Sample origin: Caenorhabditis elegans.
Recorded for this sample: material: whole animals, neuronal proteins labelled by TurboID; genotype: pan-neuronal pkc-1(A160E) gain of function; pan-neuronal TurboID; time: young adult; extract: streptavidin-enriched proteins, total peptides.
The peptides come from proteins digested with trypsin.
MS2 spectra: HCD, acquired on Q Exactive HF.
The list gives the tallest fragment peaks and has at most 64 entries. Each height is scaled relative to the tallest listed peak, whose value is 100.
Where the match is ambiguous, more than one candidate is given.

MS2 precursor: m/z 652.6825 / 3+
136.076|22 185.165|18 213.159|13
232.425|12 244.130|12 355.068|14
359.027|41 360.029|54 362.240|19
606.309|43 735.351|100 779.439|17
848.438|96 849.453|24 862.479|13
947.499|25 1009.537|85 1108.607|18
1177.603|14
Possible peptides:
1) KLVQYFTEVLEEDKSK - 90%
Molecular formula: C89H142N20O29; Explained intensity: 77%; From protein: V-type proton ATPase subunit C (vha-11, Q9XXU9); Organism: Caenorhabditis elegans
Fragment assignments: 136.08 is imm. Y; 185.17 is int. LV-CO; 213.16 is int. LV; 244.13 is int. DK; 362.24 is y3; 606.31 is y5; 735.35 is y6; 779.44 is b6; 848.44 is y7; 862.48 is b7-H2O; 947.50 is y8; 1009.54 is b8; 1108.61 is b9; 1177.60 is y10